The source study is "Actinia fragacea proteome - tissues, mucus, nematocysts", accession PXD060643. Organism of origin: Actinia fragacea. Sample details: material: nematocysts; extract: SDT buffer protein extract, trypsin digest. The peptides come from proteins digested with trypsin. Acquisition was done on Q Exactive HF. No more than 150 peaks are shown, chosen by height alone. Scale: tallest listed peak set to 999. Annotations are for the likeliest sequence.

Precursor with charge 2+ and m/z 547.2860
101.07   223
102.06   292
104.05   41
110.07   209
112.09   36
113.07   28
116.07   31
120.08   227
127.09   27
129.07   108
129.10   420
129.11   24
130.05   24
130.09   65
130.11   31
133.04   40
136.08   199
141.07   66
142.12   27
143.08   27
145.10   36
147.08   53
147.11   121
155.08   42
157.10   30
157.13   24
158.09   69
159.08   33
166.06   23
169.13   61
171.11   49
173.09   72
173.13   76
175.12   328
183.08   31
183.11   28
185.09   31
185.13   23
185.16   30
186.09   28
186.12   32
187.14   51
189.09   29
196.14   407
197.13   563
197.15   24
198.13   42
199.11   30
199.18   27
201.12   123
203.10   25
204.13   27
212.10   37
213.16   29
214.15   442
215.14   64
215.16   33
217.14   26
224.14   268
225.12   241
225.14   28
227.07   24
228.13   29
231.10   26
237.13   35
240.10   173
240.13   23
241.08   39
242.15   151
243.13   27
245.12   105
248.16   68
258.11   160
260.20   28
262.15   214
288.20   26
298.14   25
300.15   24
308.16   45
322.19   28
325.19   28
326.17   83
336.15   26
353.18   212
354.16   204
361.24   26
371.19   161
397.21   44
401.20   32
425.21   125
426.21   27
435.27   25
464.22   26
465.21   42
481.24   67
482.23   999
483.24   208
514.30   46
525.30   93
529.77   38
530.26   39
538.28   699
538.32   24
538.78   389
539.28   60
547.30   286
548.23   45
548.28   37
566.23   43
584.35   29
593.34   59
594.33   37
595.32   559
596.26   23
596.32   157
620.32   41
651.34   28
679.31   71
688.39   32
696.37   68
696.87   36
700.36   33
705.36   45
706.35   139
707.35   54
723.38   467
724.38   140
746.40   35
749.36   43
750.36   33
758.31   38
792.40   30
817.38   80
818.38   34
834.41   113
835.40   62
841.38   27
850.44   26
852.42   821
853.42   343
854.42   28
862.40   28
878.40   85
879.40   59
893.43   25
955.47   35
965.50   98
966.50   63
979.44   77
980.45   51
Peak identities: 482.23: y4, 852.42: y7, 538.28: parent-H2O^2+, 595.32: y5, 723.38: y6, 214.15: a2, 538.78: parent-H2O^2+ M+1, 853.42: y7 M+1, 175.12: y1, 102.06: Imm-E, 224.14: b2-H2O, 225.12: b2-NH3, 101.07: a1, 262.15: y2, 353.18: b3-H2O, 483.24: y4 M+1, 354.16: b3-NH3, 136.08: Imm-Y, 240.10: int. EQ-H2O, 371.19: b3, 258.11: int. EQ, 596.32: y5 M+1, 242.15: b2, 724.38: y6 M+1, 706.35: y6-NH3, 425.21: y3, 834.41: y7-H2O, 245.12: y2-NH3, 965.50: y8, 158.09: y1-NH3, 481.24: b4-H2O, 215.14: int. LE-CO, 966.50: y8 M+1, 835.40: y7-NH3, 539.28: parent-H2O^2+ M+2, 707.35: y6-NH3 M+1, 171.11: int. LG, 705.36: y6-H2O, 465.21: y4-NH3, 594.33: b5-H2O, 112.09: Imm-R-NH3, 215.16: a2 M+1, 651.34: b6-H2O, 225.14: b2-H2O M+1, 854.42: y7 M+2, 426.21: y3 M+1, 243.13: int. LE
Candidates:
#1 QLEQLGYSR (confidence 0.99)
Modifications: none
Chemical formula: C47H76N14O16
Calculated monoisotopic mass: 1092.5564 Da
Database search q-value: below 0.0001
Source protein: phosphoethanolamine N-methyltransferase (LOC116291760, A0A6P8HIY7)
Order not shown by the fragments: none